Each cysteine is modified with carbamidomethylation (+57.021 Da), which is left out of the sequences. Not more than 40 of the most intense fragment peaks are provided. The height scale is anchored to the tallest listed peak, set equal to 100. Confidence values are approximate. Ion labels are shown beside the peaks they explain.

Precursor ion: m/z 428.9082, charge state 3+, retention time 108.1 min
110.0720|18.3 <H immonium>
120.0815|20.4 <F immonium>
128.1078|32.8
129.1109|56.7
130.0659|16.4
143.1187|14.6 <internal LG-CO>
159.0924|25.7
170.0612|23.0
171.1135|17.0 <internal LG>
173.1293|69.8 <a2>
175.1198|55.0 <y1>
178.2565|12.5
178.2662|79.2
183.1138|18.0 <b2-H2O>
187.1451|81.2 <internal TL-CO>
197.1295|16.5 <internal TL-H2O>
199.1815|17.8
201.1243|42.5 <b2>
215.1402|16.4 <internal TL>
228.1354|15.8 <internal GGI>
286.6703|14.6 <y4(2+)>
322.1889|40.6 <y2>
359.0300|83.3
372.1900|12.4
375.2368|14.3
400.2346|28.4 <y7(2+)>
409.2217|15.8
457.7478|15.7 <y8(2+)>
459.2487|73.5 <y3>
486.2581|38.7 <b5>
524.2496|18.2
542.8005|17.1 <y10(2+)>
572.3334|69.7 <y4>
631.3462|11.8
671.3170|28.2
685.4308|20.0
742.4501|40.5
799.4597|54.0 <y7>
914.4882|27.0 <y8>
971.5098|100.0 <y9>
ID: VTLGDGGIIHFR
Probability correct: 0.99
PTMs: none | Molecular formula: C58H93N17O16 | Matched intensity: 63% | Bonds covered: 8 of 11 | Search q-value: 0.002 | Protein match: Phosphomannomutase protein (noeK, Q2K579)

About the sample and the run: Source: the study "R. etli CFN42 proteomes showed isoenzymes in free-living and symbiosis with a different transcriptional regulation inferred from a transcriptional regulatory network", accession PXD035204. The sample was obtained from Rhizobium etli CFN 42. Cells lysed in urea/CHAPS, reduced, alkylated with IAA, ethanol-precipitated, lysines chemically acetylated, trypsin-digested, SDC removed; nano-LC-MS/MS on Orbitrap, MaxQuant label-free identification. Conditions of this sample: strain: CFN42; material: bacteroids from root nodules; setting: symbiosis with Phaseolus vulgaris; time: 18 days post-inoculation. The proteins had been digested by trypsin. Data were collected with HCD fragmentation on LTQ.